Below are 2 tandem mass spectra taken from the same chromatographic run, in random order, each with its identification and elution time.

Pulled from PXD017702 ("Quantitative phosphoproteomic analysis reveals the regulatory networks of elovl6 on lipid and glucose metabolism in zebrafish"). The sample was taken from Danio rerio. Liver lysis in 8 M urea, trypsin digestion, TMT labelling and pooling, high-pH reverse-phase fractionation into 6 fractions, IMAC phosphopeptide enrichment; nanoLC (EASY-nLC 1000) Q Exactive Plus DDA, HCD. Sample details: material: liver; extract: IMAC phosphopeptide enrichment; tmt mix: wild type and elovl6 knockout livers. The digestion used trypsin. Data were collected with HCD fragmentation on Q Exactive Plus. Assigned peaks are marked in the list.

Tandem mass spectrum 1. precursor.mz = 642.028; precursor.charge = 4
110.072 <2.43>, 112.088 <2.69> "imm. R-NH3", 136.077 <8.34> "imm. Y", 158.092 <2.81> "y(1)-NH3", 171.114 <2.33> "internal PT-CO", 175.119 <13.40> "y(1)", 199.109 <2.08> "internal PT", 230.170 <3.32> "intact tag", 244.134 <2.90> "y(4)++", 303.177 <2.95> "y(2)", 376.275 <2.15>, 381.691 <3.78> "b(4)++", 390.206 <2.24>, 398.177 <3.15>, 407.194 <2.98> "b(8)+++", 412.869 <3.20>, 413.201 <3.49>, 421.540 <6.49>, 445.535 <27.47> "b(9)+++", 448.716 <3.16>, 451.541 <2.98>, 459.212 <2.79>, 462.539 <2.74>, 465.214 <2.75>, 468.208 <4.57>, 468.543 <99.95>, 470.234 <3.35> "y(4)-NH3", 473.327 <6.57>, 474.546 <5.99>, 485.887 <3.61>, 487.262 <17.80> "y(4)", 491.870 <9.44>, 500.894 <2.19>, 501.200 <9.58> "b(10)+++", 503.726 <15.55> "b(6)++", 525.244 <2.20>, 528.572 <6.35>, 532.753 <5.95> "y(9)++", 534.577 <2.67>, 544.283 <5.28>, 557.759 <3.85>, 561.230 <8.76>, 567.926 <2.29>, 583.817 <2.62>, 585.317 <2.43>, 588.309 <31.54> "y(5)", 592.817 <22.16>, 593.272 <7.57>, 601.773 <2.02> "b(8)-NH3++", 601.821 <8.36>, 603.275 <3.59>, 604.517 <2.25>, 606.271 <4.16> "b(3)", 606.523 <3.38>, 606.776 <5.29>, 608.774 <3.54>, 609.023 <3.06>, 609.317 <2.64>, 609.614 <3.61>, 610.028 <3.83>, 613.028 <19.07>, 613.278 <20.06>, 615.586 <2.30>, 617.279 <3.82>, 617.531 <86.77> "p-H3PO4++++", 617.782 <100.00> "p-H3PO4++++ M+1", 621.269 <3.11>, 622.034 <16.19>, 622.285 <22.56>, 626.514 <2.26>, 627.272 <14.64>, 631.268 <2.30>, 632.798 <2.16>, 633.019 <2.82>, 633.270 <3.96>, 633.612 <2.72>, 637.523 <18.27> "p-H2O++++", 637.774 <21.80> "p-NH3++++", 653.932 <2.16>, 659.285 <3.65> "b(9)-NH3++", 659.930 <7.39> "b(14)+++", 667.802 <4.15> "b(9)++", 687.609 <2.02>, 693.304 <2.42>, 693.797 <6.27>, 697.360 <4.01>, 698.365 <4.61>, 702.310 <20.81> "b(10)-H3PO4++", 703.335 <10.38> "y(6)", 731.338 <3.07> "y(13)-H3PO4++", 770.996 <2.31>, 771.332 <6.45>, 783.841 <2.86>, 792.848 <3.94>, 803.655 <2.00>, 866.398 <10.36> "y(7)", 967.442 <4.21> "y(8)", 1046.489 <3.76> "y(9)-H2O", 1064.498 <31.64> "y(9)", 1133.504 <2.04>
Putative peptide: [TMT6plex]-C[Carbamidomethyl]SEREDGRDS[Phospho]PTYDTPSQR
Reliability: 0.99
Close rivals: none in contention
Retention time: 14.5 min

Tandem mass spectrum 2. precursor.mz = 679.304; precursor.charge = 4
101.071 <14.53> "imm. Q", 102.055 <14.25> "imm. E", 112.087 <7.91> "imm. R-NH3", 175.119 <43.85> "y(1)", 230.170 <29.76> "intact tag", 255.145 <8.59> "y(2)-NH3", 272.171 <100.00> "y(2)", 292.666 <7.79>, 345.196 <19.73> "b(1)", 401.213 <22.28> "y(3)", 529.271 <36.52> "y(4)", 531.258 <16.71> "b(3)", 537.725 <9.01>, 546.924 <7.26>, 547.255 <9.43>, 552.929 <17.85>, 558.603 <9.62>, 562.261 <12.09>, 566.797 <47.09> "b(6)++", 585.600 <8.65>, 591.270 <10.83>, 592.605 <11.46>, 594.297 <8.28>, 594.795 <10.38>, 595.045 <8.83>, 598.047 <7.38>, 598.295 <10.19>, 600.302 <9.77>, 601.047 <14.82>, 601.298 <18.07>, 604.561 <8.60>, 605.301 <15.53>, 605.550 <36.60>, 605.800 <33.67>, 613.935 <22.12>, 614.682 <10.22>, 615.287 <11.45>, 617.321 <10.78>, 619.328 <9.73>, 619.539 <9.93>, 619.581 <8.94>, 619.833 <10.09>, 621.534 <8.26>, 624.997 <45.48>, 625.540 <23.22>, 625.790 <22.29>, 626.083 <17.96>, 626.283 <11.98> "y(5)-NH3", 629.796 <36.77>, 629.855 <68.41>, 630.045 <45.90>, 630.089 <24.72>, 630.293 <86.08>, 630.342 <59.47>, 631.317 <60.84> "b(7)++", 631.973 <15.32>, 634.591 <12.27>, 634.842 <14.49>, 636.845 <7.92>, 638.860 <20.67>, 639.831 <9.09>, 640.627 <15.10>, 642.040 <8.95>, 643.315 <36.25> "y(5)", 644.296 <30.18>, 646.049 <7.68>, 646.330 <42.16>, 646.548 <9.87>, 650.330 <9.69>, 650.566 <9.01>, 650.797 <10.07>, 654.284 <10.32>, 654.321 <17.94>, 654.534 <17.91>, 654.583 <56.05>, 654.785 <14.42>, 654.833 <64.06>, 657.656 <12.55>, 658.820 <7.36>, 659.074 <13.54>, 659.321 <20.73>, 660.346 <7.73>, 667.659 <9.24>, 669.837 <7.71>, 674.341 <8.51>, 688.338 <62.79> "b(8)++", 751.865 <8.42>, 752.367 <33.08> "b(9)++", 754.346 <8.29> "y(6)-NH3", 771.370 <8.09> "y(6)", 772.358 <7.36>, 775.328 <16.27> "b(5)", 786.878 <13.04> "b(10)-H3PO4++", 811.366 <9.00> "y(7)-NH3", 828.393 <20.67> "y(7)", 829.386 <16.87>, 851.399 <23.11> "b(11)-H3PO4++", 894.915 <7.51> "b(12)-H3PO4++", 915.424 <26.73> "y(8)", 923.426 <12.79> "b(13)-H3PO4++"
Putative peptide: [TMT6plex]-DGEEDK[TMT6plex]ENQS[Phospho]ESGQNQEPR
Reliability: 0.99
Close rivals: none in contention
Retention time: 15.7 min